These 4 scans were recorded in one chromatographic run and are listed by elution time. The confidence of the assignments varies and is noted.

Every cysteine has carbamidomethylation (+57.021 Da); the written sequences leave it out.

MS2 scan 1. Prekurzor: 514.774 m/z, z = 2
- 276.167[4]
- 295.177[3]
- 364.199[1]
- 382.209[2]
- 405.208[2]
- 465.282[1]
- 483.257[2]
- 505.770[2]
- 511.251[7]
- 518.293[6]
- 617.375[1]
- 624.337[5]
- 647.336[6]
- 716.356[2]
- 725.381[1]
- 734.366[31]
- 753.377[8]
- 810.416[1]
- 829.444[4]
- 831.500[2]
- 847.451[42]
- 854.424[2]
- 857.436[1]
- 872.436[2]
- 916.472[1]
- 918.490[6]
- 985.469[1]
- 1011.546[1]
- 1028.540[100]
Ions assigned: nothing assigned
Plausible peptides: none found
Observed mass: 1027.533 Da

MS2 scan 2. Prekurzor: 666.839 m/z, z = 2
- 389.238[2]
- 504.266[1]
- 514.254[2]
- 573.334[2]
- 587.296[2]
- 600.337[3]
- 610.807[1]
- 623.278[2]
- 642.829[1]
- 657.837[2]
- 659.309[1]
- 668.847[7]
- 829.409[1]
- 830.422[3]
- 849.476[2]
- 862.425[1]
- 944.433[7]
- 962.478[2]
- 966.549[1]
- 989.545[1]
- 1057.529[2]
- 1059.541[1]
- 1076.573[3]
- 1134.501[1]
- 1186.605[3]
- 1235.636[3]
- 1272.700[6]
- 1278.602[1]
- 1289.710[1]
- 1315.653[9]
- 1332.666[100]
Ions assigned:
  389.238 y3
  504.266 y4
  514.254 b4
  829.409 b7
  944.433 b8
  1057.529 b9
  657.837 parent-H2O 2+
  1332.666 parent
Plausible peptides:
1. (fo)-SRLEVTDDLEK (25%)
2. S(fo)RLEVTDDLEK (5%)
Localization is not certain.
Observed mass: 1331.663 Da

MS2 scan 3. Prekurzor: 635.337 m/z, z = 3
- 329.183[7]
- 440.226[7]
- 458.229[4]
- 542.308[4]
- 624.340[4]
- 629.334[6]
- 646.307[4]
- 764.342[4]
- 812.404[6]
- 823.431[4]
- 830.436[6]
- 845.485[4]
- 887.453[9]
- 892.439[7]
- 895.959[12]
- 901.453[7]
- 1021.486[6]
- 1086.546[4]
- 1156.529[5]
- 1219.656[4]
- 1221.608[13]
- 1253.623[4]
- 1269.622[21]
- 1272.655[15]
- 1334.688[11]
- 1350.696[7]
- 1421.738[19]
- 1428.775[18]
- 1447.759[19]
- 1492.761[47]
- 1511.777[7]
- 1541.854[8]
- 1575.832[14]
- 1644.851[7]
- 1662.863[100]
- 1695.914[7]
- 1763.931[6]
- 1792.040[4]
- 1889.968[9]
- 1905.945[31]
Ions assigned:
  764.342 y6
  892.439 y7
  1021.486 y8
  1221.608 y10
  1334.688 y11
  1447.759 y12
  1575.832 y13
  1662.863 y14
  895.959 y15 2+
  329.183 b3
  1644.851 y14-H2O
  823.431 y14-NH3 2+
  887.453 y15-NH3 2+
  629.334 parent-H2O 3+
Plausible peptides:
1. LQSQLLSIEKEVD(-h2o)EYK (50%)
2. LQSQLLSIEKEVDE(-h2o)YK (20%)
3. LQSQLLSIEKE(-h2o)VDEYK (20%)
Localization is not certain.
Taxon: Mus musculus
Observed mass: 1902.989 Da

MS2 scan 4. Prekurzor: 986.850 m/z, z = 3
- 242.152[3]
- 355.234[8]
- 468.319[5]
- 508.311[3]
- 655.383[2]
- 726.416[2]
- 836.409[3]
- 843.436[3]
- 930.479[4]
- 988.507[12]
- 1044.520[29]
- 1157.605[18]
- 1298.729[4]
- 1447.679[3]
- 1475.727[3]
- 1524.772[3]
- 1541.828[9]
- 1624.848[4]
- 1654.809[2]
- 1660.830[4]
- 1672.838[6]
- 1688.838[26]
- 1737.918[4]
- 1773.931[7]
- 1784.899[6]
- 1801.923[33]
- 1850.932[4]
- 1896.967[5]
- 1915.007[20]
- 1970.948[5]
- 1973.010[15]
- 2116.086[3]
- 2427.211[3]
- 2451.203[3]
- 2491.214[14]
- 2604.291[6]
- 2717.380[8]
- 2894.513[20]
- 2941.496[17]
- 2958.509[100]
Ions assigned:
  508.311 y4
  655.383 y5
  726.416 y6
  1660.830 y15
  2116.086 y19
  2491.214 y22
  2604.291 y23
  2717.380 y24
  242.152 b2
  355.234 b3
  468.319 b4
  843.436 b7
  1298.729 b11
  1541.828 b13
  1672.838 b14
  2451.203 b22
  2427.211 y22-CH4SO
  1524.772 b13-NH3
  1654.809 b14-H2O
  2958.509 parent
Plausible peptides:
1. IQLINNM(ox)LDKVNEMIIGGGM(diox)AFTFLK (35%)
Observed mass: 2957.528 Da

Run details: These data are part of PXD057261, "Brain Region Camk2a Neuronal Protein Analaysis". The biological source of the sample is Mus musculus. Camk2a+ excitatory neurons in mice were labelled in vivo with a cell-type-specific BONCAT tool (mutant PheRS expressed under Camk2a-Cre), brain regions were dissected, and labelled nascent proteins were enriched and analysed by LC-MS. These runs compare cortex from a BONCAT transgenic mouse with a wild-type background control to identify labelled neuronal proteins. Conditions of this sample: extract: BONCAT-labelled protein enrichment (DBCO beads). Cleavage enzyme: trypsin. Acquisition instrument: timsTOF Pro.